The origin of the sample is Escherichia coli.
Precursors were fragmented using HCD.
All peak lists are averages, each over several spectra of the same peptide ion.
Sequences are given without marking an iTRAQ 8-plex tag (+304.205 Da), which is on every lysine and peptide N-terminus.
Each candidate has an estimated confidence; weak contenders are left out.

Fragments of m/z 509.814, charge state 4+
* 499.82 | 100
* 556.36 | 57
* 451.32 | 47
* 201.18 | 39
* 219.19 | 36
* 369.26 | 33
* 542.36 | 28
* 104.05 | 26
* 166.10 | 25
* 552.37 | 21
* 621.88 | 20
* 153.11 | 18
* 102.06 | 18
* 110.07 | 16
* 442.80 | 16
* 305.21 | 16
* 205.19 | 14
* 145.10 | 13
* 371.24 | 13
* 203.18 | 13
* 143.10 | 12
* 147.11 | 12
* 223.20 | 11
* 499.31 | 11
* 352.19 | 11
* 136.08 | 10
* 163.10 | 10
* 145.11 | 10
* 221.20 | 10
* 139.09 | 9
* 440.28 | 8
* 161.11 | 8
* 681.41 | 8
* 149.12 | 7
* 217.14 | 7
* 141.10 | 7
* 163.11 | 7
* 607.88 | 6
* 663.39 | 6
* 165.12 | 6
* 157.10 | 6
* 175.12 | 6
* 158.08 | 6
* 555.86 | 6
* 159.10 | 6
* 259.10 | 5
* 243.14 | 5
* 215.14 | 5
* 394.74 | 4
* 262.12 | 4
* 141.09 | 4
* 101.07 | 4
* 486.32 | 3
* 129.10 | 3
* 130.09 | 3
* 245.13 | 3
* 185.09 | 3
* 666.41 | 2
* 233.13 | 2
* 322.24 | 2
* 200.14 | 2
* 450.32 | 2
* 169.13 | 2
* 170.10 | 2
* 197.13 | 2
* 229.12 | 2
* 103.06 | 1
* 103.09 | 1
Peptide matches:
1. KFNLMLETK: 99%
Formula: C72[13C]21H158N21[15N]3O23S
Share of listed intensity explained: 44%
Stretches of unproven order: none
Assigned peaks: [(451.32, "y1"), (552.37, "y2"), (681.41, "y3"), (369.26, "b1 2+"), (442.80, "b2 2+"), (499.82, "b3 2+"), (556.36, "b4 2+"), (621.88, "b5 2+"), (663.39, "y3-H2O"), (102.06, "Imm-E"), (104.05, "Imm-M"), (305.21, "cleaved tag")]